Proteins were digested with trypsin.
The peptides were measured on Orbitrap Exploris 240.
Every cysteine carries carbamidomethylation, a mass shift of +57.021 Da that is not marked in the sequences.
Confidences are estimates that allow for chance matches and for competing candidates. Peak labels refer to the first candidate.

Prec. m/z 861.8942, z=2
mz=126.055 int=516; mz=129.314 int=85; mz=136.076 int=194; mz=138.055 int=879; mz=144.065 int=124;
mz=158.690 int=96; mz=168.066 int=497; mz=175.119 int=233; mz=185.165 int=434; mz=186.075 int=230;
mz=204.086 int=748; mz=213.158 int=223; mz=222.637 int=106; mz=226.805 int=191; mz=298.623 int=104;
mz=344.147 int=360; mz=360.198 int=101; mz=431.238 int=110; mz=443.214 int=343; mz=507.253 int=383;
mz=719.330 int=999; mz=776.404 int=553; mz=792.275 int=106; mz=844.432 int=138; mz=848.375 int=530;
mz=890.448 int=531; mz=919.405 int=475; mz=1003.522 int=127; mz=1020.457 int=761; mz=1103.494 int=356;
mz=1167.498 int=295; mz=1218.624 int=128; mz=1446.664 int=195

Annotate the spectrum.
{"y1": 175.119, "a2": 185.165, "b2": 213.158, "int IDD": 344.147, "b4": 443.214, "y5": 507.253, "y7": 719.330, "y8": 848.375, "y9": 919.405, "y10": 1020.457, "y11-CH4SO": 1103.494, "y11": 1167.498}

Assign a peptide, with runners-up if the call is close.
VIDDLM(+15.99)TAEPDSSSAR (near certain, 99%)

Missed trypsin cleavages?
Missed cleavages: none.

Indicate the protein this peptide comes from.
Dirigent protein (OLEA9_A112135, A0A8S0TCX9), residues 83 to 98.

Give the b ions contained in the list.
b2 and b4.